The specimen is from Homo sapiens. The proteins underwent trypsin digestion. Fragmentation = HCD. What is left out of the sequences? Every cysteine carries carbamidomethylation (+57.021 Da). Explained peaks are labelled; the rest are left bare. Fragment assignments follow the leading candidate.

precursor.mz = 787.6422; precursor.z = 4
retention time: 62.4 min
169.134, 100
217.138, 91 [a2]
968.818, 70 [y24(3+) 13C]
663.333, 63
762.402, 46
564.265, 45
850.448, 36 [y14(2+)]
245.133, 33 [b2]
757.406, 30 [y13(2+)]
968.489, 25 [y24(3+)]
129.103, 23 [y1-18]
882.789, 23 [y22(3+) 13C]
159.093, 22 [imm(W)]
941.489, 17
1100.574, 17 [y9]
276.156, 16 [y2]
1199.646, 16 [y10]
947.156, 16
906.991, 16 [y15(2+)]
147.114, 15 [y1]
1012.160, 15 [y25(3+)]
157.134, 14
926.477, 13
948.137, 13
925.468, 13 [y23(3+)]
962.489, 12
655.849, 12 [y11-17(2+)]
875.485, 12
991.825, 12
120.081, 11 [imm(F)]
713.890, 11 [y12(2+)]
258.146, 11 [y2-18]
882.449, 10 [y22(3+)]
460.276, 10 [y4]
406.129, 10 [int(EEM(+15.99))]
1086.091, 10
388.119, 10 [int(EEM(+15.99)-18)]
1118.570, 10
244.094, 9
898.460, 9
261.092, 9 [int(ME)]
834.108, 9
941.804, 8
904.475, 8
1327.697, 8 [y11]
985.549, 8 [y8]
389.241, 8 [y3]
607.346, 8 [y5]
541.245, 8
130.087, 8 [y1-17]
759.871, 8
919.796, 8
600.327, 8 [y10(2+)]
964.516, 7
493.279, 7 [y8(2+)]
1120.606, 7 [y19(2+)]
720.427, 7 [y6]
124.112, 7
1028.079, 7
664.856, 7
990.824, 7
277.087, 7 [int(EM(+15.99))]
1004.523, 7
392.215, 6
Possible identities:
#1 LMEEM(+15.99)EEADKLLWSVQVDHQLFALEK	98%
PTMs: oxidation on M5
Error: +2.9 ppm
Matched intensity: 56%
Taxon: Homo sapiens
Precursor neutral mass: 3146.540 Da